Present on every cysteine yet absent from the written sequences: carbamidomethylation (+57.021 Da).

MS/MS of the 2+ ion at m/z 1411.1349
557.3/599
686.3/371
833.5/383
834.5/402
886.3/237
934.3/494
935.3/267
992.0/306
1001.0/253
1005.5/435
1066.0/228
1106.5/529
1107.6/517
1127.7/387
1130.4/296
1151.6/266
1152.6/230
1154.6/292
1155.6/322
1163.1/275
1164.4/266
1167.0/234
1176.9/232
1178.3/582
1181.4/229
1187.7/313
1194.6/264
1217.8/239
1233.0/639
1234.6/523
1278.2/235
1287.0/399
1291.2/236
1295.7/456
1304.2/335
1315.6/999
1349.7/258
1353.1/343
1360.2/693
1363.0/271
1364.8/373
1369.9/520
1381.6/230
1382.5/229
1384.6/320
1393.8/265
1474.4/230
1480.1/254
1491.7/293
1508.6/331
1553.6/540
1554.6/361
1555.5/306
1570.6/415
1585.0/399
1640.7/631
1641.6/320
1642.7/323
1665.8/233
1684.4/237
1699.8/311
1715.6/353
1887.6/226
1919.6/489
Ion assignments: 557.3 (y5); 686.3 (y6); 833.5 (y7); 934.3 (y8); 1005.5 (y9); 1106.5 (y10); 1234.6 (y11); 1381.6 (y12); 1553.6 (y14); 1640.7 (y15); 1304.2 (y22(2+)); 1181.4 (b9); 1715.6 (b14); 1163.1 (y20-18(2+)); 886.3 (b7-17); 1164.4 (b9-17); 1570.6 (b13-17); 935.3 (y8 iso1); 1382.5 (y12 iso1); 1554.6 (y14 iso1); 1641.6 (y15 iso1)
Hits:
1. TLTYFNYDYSGDFQTATFEGPEVR | confident
Modifications: none; Formula: C129H177N29O43; Calculated monoisotopic mass: 2820.2555 Da; Precursor error: -0.1 ppm; Explained intensity: 35%; Bonds covered: 11 of 23; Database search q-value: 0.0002; Species: Equus caballus; Order taken from the database: T1-L2, T3-Y9, G11-D12, G20-R24

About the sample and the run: Sampled organism(s): Equus caballus. The digesting enzyme was trypsin. Which instrument? Orbitrap Fusion. MS2 resolution: low (0.5 m/z tolerance).